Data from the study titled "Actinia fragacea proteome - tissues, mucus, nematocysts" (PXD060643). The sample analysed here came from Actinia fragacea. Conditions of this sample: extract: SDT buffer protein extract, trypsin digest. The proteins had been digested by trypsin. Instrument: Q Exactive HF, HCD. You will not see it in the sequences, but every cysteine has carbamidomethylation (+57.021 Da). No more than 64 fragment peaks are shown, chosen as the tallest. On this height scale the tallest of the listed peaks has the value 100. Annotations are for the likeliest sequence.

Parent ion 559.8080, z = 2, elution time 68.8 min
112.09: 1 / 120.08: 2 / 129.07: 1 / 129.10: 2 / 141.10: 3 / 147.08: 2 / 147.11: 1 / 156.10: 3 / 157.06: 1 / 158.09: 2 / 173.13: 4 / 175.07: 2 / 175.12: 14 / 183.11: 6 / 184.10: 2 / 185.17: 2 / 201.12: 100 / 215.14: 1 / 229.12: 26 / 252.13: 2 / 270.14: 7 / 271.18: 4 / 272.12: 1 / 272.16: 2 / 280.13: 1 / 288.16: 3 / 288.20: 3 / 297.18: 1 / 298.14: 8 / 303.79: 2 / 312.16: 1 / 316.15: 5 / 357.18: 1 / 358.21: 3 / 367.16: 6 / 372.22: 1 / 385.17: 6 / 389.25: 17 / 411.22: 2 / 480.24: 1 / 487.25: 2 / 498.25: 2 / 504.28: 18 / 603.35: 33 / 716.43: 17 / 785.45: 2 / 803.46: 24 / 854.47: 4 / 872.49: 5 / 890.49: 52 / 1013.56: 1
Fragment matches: {"a2": 201.12, "y8": 890.49, "y5": 603.35, "b2": 229.12, "y7": 803.46, "y4": 504.28, "y3": 389.25, "y6": 716.43, "y1": 175.12, "b3-H2O": 298.14, "b4-H2O": 385.17, "b3": 316.15, "y8-H2O": 872.49, "y2-NH3": 271.18, "y2": 288.20, "a3": 288.16, "internal SS-CO": 147.08, "y4-NH3": 487.25, "y1-NH3": 158.09, "internal SS": 175.07, "b5-H2O": 498.25, "y7-H2O": 785.45, "internal SS-H2O": 157.06, "internal TL": 215.14, "y3-NH3": 372.22, "immonium R-NH3": 112.09}
Peptide call: DLSSLVDTLR 99%
Formula: C47H83N13O18
Calculated mass: 1117.5979 Da
Mass error: +3.2 ppm
Share of listed intensity explained: 85%
Cleavages seen: 8 of 9
Protein match: Lamin-A-like isoform X2 (LOC116306100, A0A6P8IXY5)
Location: 302-311
Measured neutral mass: 1117.601 Da
Residues whose order the peaks leave open: D1-L2